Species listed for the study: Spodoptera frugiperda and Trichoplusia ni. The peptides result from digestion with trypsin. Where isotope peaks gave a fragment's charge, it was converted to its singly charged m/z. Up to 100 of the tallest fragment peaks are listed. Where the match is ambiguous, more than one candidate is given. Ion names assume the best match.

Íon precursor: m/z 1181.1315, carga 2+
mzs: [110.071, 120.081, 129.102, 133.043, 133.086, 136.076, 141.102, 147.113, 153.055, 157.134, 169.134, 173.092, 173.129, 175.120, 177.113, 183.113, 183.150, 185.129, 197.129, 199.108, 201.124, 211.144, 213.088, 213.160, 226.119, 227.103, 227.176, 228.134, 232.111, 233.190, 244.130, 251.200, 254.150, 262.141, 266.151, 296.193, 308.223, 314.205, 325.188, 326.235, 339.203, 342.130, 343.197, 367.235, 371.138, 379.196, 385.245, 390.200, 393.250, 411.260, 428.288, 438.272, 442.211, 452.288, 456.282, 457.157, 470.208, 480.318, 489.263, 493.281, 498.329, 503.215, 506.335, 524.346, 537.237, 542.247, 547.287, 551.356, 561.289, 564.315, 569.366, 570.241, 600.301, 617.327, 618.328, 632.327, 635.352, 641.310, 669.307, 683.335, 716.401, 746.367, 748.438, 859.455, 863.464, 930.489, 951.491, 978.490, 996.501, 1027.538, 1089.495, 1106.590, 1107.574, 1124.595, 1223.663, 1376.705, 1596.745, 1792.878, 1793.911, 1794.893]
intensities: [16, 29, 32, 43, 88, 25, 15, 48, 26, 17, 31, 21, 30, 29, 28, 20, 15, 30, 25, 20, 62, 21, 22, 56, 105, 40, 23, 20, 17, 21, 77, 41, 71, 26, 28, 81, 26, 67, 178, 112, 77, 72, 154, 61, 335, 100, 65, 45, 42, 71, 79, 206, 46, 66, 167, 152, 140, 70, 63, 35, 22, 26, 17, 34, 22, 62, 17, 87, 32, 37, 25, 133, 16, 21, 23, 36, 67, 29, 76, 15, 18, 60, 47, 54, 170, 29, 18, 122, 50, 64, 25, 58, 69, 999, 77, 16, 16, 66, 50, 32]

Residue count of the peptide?
23 amino acid residues.

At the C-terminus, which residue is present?
The residue is lysine (K).

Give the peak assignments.
129.102 y1-H2O; 147.113 y1; 226.119 b3-H2O; 244.130 b3; 262.141 y2; 266.151 internal PPA; 314.205 internal TVL; 325.188 b4-H2O; 342.130 internal PED; 343.197 b4; 385.245 internal ATVL; 428.288 a5; 438.272 b5-H2O; 456.282 b5; 457.157 internal PEDD; 493.281 internal PPALN; 551.356 b6-H2O; 561.289 y5; 564.315 internal PPALNA; 569.366 b6; 570.241 internal PEDDI; 632.327 y6; 669.307 internal PEDDIV; 746.367 y7; 859.455 y8; 930.489 y9; 1027.538 y10; 1106.590 y11-H2O; 1107.574 y11-NH3; 1124.595 y11; 1223.663 y12

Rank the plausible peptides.
AATVLLPEDDIVPPALNAALDDK
Match confidence: 99%
Other candidates: none

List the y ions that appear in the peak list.
y1, y2, y5, y6, y7, y8, y9, y10, y11 and y12.